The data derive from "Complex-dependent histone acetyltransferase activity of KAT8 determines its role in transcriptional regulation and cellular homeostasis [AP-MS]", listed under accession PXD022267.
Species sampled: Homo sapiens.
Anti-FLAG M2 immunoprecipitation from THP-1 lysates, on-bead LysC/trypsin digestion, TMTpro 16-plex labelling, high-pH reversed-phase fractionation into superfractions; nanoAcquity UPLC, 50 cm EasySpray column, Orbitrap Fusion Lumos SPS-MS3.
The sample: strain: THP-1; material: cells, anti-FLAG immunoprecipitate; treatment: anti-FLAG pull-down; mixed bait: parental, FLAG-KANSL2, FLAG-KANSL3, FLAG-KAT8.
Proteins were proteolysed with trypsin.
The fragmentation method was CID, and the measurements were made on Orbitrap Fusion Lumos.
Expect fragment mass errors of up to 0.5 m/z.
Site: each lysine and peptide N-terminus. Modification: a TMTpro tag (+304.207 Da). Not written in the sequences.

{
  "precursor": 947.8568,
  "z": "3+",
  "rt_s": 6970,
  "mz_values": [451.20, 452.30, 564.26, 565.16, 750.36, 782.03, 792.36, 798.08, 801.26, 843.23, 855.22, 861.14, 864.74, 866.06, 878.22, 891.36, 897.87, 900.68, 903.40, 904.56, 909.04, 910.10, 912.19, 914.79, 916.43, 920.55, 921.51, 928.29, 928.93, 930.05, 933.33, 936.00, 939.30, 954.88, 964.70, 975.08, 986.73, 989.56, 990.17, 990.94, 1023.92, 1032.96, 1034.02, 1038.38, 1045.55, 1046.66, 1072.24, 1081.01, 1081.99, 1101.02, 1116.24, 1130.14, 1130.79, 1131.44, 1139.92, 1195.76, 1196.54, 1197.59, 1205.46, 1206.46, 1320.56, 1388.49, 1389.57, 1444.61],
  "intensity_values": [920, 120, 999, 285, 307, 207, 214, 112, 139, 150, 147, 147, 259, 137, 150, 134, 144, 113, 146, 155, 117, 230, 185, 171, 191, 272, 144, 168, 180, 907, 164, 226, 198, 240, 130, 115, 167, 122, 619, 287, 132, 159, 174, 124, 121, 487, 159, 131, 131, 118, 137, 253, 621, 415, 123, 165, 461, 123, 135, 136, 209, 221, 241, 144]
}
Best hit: STAAMSTYTGIFTDQVLSVLK (high, 90%)
Modifications: only the fixed ones
Theoretical neutral mass: 2840.5491 Da
Share of listed intensity explained: 33%
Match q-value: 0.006
Protein match: Apolipoprotein C-II (APOC2, P02655)
Residues: 78-98
Neutral mass: 2840.549 Da
Order not fixed by the main ion series: S1-M5, S6-V16, S18-L20
Fragment matches:
y1 451.20
y1 isotope 452.30
y2 or b3 564.26
y4 750.36
b16++ 990.17
y16++ 1038.38
b17++ 1046.66
b18-H2O++ 1081.01
b19-H2O++ or y18-H2O++ 1130.79
y18++ or b19++ 1139.92
b20++ 1196.54